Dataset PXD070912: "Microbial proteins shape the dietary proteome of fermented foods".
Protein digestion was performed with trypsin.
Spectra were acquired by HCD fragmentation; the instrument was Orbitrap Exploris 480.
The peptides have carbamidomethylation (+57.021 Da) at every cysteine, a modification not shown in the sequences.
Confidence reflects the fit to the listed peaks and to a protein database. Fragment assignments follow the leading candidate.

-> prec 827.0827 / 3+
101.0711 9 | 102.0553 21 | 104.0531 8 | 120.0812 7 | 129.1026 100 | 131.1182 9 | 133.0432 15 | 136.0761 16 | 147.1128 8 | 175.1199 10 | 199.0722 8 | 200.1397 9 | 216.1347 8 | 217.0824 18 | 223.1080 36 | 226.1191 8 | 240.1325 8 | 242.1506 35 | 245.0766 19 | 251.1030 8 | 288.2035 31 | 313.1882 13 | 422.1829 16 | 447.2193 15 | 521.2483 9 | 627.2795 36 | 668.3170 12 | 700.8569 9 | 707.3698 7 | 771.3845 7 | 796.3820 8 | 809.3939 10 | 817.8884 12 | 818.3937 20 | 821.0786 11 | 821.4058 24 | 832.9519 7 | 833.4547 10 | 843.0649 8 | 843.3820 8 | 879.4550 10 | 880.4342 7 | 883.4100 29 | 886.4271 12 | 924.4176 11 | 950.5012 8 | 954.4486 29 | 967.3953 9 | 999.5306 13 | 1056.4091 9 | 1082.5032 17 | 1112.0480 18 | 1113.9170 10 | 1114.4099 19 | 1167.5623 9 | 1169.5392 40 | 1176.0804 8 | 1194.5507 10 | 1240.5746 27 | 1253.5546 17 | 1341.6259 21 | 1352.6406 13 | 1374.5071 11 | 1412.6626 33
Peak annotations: 101.0711 -> imm Q, 102.0553 -> imm E, 120.0812 -> imm F, 129.1026 -> y1-18, 147.1128 -> y1, 240.1325 -> b2-17, 447.2193 -> y4, 668.3170 -> y13-17(2+), 700.8569 -> b14(2+), 707.3698 -> y6, 821.0786 -> p-18(3+), 821.4058 -> p-17(3+), 879.4550 -> y8, 886.4271 -> b9, 950.5012 -> y9, 1112.0480 -> y22(2+), 1167.5623 -> y23-17(2+), 1176.0804 -> y23(2+), 1194.5507 -> y11, 1352.6406 -> y13
Proposed peptide: KQSGPASTEIKSADEATAFIGENK
Confidence in the match: fairly high, 90%
Mods: none
Molecular formula: C105H171N29O40
Theoretical neutral mass: 2478.2238 Da
Bond coverage: 11 of 23
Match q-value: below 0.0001
Stretches of unproven order: S3-E9, I10-K11, S12-A13, T17-A18, F19-I20, G21-N23